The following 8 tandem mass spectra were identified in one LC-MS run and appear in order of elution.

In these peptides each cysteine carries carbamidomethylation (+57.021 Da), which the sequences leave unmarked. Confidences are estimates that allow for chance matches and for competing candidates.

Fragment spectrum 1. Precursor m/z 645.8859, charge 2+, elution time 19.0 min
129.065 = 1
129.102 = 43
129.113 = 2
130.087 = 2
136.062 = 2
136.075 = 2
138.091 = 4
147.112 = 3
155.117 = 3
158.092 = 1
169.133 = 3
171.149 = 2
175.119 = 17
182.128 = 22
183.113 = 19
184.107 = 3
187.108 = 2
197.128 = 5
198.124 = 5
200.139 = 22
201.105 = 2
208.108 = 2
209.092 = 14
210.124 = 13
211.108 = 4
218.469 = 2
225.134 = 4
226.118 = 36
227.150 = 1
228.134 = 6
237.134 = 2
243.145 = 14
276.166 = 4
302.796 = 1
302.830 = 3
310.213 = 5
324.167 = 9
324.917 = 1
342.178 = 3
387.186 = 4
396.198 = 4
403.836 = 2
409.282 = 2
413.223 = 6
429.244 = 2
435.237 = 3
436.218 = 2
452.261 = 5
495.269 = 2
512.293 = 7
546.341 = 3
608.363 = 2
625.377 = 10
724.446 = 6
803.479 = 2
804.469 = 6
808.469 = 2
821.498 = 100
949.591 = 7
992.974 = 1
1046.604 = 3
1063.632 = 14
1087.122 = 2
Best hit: QVNKPVIVHTR
Assignment confidence: 0.99
Bonds covered: 9 of 10
Fragment ions: 129.11 = imm R, 158.09 = y1-NH3, 169.13 = int(PV-CO), 175.12 = y1, 197.13 = int(PV), 200.14 = a2, 210.12 = b2-H2O, 211.11 = b2-NH3, 228.13 = b2, 237.13 = int(VH), 243.15 = int(NK), 276.17 = y2, 310.21 = int(PVI), 324.17 = b3-H2O, 342.18 = b3, 396.20 = y3-NH3, 409.28 = int(PVIV), 413.22 = y3, 452.26 = b4-H2O, 495.27 = y4-NH3, 512.29 = y4, 546.34 = int(PVIVH), 625.38 = y5, 724.45 = y6, 803.48 = y7-H2O, 804.47 = y7-NH3, 821.50 = y7, 949.59 = y8, 1046.60 = y9-NH3, 1063.63 = y9

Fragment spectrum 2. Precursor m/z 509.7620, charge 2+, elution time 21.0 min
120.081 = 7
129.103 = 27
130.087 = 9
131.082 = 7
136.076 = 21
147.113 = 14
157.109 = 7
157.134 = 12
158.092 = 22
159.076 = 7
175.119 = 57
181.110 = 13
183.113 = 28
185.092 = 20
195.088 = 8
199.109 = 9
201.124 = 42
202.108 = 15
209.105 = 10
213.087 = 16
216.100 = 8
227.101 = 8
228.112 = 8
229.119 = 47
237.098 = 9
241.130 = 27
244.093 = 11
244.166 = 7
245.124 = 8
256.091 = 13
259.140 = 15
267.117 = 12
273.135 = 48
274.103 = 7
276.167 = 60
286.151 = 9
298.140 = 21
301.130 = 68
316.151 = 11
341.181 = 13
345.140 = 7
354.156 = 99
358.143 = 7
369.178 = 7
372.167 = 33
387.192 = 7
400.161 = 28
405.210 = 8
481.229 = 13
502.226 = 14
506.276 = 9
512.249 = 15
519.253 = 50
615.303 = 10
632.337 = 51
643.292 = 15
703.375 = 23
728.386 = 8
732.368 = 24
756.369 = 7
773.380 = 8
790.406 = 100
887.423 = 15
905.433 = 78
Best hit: IDSAINETR
Assignment confidence: 0.99
Bonds covered: 8 of 8
Fragment ions: 131.08 = int(SA-CO), 157.11 = y1-H2O, 158.09 = y1-NH3, 159.08 = int(SA), 175.12 = y1, 201.12 = a2, 216.10 = int(NE-CO), 229.12 = b2, 244.09 = int(NE), 256.09 = int(DSA-H2O), 259.14 = y2-NH3, 274.10 = int(DSA), 276.17 = y2, 298.14 = b3-H2O, 316.15 = b3, 345.14 = int(NET), 369.18 = b4-H2O, 387.19 = b4, 405.21 = y3, 502.23 = y4-NH3, 519.25 = y4, 632.34 = y5, 703.38 = y6, 773.38 = y7-NH3, 790.41 = y7, 887.42 = y8-H2O, 905.43 = y8
Likely co-fragmented peptide: REPEMLSR, 2+, precursor 509.26. Ions: 286.15 = b2, 506.28 = y4, 512.25 = b4, 643.29 = b5, 732.37 = y6, 756.37 = b6

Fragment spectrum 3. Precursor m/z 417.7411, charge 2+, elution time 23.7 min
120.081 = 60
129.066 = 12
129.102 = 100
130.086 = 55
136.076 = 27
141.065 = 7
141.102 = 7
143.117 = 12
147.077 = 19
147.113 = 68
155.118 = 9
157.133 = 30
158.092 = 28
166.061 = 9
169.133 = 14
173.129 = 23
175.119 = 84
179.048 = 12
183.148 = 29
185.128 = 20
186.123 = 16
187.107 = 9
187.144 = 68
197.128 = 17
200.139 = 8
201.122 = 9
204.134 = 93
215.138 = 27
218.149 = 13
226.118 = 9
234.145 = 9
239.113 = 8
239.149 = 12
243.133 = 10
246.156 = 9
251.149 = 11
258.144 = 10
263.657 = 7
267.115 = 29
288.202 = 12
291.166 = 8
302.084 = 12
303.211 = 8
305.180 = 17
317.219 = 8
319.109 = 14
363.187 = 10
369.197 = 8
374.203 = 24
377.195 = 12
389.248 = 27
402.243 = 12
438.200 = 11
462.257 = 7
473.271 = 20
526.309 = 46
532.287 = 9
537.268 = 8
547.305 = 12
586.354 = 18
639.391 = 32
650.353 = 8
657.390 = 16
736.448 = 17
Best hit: IAIVM[+15.9949]GSK
Assignment confidence: 0.99
Bonds covered: 6 of 7
Fragment ions: 129.10 = y1-H2O, 130.09 = y1-NH3, 147.11 = y1, 157.13 = a2, 185.13 = b2, 234.15 = y2, 291.17 = y3, 374.20 = y4-CH4SO, 438.20 = y4, 473.27 = y5-CH4SO, 526.31 = b5-H2O, 537.27 = y5, 586.35 = y6-CH4SO, 650.35 = y6, 657.39 = y7-CH4SO

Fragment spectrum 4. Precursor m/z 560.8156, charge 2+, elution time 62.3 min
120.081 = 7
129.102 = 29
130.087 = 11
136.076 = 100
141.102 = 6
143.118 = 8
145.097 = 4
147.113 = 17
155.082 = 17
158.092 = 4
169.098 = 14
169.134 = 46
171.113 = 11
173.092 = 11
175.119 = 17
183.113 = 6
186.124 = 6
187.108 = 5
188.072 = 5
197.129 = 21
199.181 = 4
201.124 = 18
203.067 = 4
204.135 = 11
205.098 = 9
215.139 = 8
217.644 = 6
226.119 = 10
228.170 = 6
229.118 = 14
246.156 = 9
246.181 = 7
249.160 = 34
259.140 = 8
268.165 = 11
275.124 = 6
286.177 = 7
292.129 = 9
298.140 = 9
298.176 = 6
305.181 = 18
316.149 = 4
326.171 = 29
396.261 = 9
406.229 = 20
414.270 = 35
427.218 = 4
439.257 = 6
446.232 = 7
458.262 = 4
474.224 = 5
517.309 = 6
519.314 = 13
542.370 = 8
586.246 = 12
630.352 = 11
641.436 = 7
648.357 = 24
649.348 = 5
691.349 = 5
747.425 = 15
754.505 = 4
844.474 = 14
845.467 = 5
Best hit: LYPVELTTGK
Assignment confidence: 0.99
Bonds covered: 8 of 9
Fragment ions: 129.10 = y1-H2O, 130.09 = y1-NH3, 136.08 = imm Y, 147.11 = y1, 186.12 = y2-H2O, 187.11 = y2-NH3, 204.14 = y2, 249.16 = a2, 259.14 = b2-H2O, 305.18 = y3, 326.17 = int(PVE), 406.23 = y4, 439.26 = int(PVEL), 519.31 = y5, 630.35 = y6-H2O, 648.36 = y6, 747.43 = y7, 844.47 = y8

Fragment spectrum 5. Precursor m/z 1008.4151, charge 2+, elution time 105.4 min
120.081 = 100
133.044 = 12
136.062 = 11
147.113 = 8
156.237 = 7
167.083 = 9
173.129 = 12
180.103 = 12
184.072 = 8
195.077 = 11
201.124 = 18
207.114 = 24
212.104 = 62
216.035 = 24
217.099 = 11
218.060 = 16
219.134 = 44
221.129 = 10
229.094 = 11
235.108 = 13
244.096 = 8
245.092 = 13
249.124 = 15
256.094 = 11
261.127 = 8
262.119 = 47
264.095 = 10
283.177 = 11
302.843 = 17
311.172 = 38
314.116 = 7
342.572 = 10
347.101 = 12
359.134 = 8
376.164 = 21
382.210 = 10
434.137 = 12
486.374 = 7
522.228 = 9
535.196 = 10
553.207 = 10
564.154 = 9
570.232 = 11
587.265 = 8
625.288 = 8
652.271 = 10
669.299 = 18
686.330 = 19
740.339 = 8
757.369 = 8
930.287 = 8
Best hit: FNNPNVANECGCGESFTV
Assignment confidence: 0.90
Bonds covered: 6 of 17
Fragment ions: 120.08 = imm F, 133.04 = imm C(cam), 201.12 = y2-H2O, 219.13 = y2, 245.09 = b2-NH3, 262.12 = b2, 311.17 = int(PNV), 359.13 = b3-NH3, 376.16 = b3, 382.21 = int(PNVA), 434.14 = int(CGES), 570.23 = b5-NH3, 587.27 = b5, 669.30 = b6-NH3, 686.33 = b6, 740.34 = b7-NH3, 757.37 = b7

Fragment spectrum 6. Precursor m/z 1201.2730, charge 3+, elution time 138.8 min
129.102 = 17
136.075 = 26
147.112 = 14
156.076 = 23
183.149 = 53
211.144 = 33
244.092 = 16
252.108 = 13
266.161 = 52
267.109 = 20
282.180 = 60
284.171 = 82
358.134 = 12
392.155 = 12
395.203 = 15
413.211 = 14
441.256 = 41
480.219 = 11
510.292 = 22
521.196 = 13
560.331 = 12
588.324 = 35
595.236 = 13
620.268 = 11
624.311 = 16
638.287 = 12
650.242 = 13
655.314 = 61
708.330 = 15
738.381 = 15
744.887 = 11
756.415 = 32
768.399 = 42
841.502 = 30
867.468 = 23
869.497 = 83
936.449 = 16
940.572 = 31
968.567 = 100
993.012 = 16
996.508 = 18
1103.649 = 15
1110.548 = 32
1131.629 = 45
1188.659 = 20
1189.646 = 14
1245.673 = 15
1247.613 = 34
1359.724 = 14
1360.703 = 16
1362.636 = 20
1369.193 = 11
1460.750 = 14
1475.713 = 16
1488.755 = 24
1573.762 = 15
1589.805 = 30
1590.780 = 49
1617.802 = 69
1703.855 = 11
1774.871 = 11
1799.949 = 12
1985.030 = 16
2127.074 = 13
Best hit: VANRFPAIVYGGNEEPIAIDLDHNEVINQEHK
Assignment confidence: 0.99
Bonds covered: 23 of 31
Fragment ions: 129.10 = y1-H2O, 136.08 = imm Y, 147.11 = y1, 183.15 = int(PI-CO), 211.14 = int(PI), 244.09 = int(NE), 252.11 = int(HN), 266.16 = y2-H2O, 267.11 = int(EH), 282.18 = int(PAI), 284.17 = y2, 358.13 = int(GGNE), 392.16 = int(YGGN), 395.20 = y3-H2O, 413.21 = y3, 441.26 = b4, 480.22 = int(LDHN), 510.29 = int(PIAID), 560.33 = a5, 588.32 = b5, 624.31 = y10++, 638.29 = y5-NH3, 655.31 = y5, 744.89 = b14++, 756.42 = b7, 768.40 = y6, 841.50 = a8, 867.47 = y7, 869.50 = b8, 940.57 = a9, 968.57 = b9, 993.01 = y17++, 996.51 = y8, 1110.55 = y9, 1131.63 = b10, 1188.66 = b11, 1245.67 = b12, 1247.61 = y10, 1359.72 = b13, 1362.64 = y11, 1475.71 = y12, 1488.76 = b14, 1589.81 = a15, 1617.80 = b15, 1774.87 = y15, 1985.03 = y17, 2127.07 = b20

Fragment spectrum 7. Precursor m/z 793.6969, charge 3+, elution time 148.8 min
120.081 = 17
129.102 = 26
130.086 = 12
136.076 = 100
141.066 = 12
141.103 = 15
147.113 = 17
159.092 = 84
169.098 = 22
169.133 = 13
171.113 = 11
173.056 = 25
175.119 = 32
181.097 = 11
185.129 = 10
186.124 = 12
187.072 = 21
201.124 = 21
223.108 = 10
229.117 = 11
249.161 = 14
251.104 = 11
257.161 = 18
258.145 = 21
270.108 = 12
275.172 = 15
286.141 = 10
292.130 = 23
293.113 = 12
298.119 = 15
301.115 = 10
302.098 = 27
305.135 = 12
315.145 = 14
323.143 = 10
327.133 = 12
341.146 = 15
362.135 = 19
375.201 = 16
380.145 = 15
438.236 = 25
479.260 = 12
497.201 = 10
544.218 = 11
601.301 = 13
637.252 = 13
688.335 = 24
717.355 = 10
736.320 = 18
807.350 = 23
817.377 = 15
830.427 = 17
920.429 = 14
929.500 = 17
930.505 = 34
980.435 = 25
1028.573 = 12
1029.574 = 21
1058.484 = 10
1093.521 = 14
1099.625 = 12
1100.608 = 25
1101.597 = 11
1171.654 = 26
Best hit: GEWQNDVGEATVLYESYYQK
Assignment confidence: 0.90
Bonds covered: 9 of 19
Fragment ions: 129.10 = y1-H2O, 130.09 = y1-NH3, 136.08 = imm Y, 147.11 = y1, 159.09 = imm W, 187.07 = b2, 257.16 = y2-H2O, 258.15 = y2-NH3, 275.17 = y2, 286.14 = int(VGE), 362.14 = int(YES-H2O), 380.15 = int(YES), 438.24 = y3, 544.22 = int(WQND), 601.30 = y4, 688.34 = y5, 817.38 = y6, 980.44 = y7, 1093.52 = y8
Likely co-fragmented peptide: GDEIAAVVLQVDAER, 2+, precursor 792.91. Ions: 173.06 = b2, 175.12 = y1, 302.10 = b3, 375.20 = y3, 717.36 = y6, 1028.57 = y9

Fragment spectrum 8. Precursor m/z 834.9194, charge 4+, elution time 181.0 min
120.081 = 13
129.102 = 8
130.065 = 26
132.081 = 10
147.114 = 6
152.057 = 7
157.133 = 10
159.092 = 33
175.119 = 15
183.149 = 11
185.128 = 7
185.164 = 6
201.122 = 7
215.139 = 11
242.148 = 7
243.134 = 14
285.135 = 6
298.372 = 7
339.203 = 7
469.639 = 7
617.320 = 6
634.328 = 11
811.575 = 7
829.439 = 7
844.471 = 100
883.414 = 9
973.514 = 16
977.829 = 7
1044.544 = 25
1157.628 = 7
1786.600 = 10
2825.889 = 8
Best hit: LEVNESHLREELDSNWEVLAEPIQTVMR
Assignment confidence: 0.90
Bonds covered: 8 of 27
Fragment ions: 157.13 = int(LA-CO), 159.09 = imm W, 175.12 = y1, 185.13 = int(LA), 201.12 = int(TV), 215.14 = a2, 242.15 = int(IQ), 243.13 = b2, 339.20 = int(PIQ), 634.33 = y5, 844.47 = y7, 883.41 = b15++, 973.51 = y8, 1044.54 = y9, 1157.63 = y10

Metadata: The study's record names Candida albicans and Proteus mirabilis HI4320. The study asks why coinfection of enterocytes with Candida albicans and Proteus mirabilis causes more host cell damage than either microbe alone. For proteomics, P. mirabilis was grown in plain cell culture medium (KBM) or in Candida-conditioned KBM (CCM) for 5 h. Bacterial pellets (proteome) and supernatants (secretome) were analysed to compare hemolysin HpmA abundance. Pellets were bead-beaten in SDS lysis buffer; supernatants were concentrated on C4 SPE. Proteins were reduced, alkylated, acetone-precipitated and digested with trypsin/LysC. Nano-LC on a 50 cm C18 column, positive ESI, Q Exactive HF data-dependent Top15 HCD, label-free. The sample: strain: HI4320; medium: KBM cell culture medium; treatment: none (unconditioned medium); time: 5 h. Enzymatic digestion was performed using trypsin. MS instrument: Q Exactive HF.